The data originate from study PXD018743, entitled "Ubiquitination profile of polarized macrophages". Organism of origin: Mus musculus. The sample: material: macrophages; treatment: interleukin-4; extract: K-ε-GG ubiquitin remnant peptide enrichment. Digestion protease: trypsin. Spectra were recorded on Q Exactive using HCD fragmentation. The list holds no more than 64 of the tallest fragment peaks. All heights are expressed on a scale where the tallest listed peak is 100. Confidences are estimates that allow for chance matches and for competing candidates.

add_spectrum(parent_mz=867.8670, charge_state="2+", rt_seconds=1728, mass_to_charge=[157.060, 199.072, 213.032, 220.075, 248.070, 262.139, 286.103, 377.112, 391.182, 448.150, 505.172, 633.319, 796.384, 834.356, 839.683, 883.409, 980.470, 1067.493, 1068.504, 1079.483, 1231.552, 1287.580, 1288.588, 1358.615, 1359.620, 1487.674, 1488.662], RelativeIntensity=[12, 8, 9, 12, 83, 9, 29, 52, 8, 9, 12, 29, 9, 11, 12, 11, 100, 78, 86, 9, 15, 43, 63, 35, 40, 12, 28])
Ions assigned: 262.139 is y2 | 391.182 is y3 | 633.319 is y4 | 796.384 is y5 | 883.409 is y6 | 980.470 is y7 | 1067.493 is y8 | 1287.580 is y10 | 1358.615 is y11 | 1487.674 is y12 | 248.070 is b2 | 377.112 is b3 | 448.150 is b4 | 505.172 is b5 | 220.075 is a2 | 834.356 is int. PSYK(gg)ED | 1068.504 is y8 iso1 | 1288.588 is y10 iso1 | 1359.620 is y11 iso1
Proposed peptide: SC(cam)EAGYSPSYK(gg)EDK
Match probability: 99%
Elemental formula: C72H107N19O29S; Calculated monoisotopic mass: 1733.7203 Da; Precursor error: -0.5 ppm; Bonds covered: 11 of 13; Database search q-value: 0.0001; From protein: Cathepsin B (Ctsb, P10605); Location: 210-223; Neutral mass: 1733.719 Da